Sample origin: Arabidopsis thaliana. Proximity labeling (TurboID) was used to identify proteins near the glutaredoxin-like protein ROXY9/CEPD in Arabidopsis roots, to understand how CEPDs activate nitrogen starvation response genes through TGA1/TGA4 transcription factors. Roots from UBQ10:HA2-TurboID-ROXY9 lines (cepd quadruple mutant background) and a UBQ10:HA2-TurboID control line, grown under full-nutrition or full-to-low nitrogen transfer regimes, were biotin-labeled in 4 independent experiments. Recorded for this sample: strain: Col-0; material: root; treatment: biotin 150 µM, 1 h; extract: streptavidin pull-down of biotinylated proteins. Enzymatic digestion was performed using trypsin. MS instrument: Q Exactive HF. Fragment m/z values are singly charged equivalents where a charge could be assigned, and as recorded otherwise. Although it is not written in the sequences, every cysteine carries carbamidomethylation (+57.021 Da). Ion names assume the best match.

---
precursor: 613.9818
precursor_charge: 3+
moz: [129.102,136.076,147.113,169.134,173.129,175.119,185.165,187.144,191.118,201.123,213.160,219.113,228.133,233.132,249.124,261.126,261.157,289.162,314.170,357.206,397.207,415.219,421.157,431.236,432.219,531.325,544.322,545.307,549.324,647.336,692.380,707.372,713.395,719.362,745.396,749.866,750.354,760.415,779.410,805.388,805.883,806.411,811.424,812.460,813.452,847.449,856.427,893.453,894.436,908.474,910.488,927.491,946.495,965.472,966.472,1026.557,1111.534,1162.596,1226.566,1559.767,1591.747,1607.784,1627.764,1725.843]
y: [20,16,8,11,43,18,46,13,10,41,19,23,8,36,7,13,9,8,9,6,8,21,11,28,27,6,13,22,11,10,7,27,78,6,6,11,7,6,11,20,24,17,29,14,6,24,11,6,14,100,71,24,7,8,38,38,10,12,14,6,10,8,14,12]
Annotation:
175.119	y1
432.219	y4
545.307	y5
692.380	y6
779.410	y7
894.436	y8
965.472	y9
750.354	y14^2
1627.764	y15
213.160	b2
946.495	b9
805.388	y15-H2O^2
805.883	y15-NH3^2
185.165	a2
Likeliest peptide: IVQSGKDFADSFLGAQ[Deamidated]R (0.90)
Modified residues: deamidation on Q16
Theoretical neutral mass: 1838.9163 Da
Matched intensity: 20%
Cleavages seen: 9 of 16
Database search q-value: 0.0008
Observed mass: 1838.924 Da